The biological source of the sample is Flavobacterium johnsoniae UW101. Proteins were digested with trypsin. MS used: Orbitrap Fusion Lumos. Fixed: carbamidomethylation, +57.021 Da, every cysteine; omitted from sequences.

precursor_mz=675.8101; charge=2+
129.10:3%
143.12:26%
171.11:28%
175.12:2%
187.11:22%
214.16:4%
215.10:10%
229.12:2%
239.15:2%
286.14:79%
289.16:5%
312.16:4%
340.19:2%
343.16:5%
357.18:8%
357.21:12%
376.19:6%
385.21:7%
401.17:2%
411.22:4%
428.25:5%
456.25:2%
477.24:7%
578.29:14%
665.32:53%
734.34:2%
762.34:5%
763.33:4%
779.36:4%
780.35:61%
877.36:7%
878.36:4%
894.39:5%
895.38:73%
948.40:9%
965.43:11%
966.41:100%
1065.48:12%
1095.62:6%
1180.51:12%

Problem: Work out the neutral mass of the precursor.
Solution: Mass (neutral) 1349.606 Da, computed as (m/z − 1.00728) × 2.

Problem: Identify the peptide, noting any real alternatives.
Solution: GLDVADN[Deamidated]STTSGGR
Confidence: confident
Runners-up: -

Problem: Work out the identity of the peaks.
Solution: 143.12 a2, 171.11 b2, 175.12 y1, 187.11 internal-DV-CO, 215.10 internal-DV, 229.12 internal-LD, 286.14 b3, 289.16 y3, 357.21 a4, 376.19 y4, 385.21 b4, 401.17 internal-DVAD, 428.25 a5, 456.25 b5, 477.24 y5, 578.29 y6, 665.32 y7, 762.34 y8-H2O, 763.33 y8-NH3, 780.35 y8, 877.36 y9-H2O, 878.36 y9-NH3, 895.38 y9, 948.40 y10-H2O, 966.41 y10, 1065.48 y11, 1180.51 y12

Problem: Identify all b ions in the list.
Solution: b2, b3, b4 and b5.

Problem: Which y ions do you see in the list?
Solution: y1, y3, y4, y5, y6, y7, y8, y9, y10, y11 and y12.